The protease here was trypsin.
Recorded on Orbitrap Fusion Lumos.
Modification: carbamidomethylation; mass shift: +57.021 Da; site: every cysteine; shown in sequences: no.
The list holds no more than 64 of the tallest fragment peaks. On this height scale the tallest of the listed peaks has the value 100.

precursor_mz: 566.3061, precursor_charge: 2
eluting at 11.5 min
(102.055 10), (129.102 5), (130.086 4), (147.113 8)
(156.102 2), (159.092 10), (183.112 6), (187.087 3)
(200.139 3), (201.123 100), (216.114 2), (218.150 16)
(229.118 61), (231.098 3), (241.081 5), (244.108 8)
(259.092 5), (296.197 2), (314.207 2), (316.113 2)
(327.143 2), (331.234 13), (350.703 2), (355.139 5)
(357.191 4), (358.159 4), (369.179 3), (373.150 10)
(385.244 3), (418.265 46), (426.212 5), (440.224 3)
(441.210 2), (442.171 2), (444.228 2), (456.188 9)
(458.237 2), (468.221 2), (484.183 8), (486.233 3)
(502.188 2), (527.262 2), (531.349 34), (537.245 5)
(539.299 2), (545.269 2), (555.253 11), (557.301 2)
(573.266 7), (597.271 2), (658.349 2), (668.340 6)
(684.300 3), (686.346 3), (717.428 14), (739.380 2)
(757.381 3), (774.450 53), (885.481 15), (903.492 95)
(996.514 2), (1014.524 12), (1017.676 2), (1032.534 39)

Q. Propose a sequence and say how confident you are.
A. {"VEEGWLSLAK": 0.99}

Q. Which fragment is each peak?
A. 102.055 = Imm-E; 129.102 = y1-H2O; 130.086 = y1-NH3; 147.113 = y1; 159.092 = Imm-W; 200.139 = y2-H2O; 201.123 = a2; 216.114 = internal GW-CO; 218.150 = y2; 229.118 = b2; 231.098 = internal EE-CO; 241.081 = internal EE-H2O; 244.108 = internal GW; 259.092 = internal EE; 314.207 = y3-NH3; 316.113 = internal EEG; 331.234 = y3; 350.703 = y6-NH3++; 355.139 = internal EGW-H2O; 357.191 = internal GWL; 358.159 = b3; 373.150 = internal EGW; 385.244 = internal LSLA; 418.265 = y4; 486.233 = internal EGWL; 531.349 = y5; 557.301 = precursor-H2O++; 717.428 = y6; 774.450 = y7; 885.481 = y8-H2O; 903.492 = y8; 1014.524 = y9-H2O; 1032.534 = y9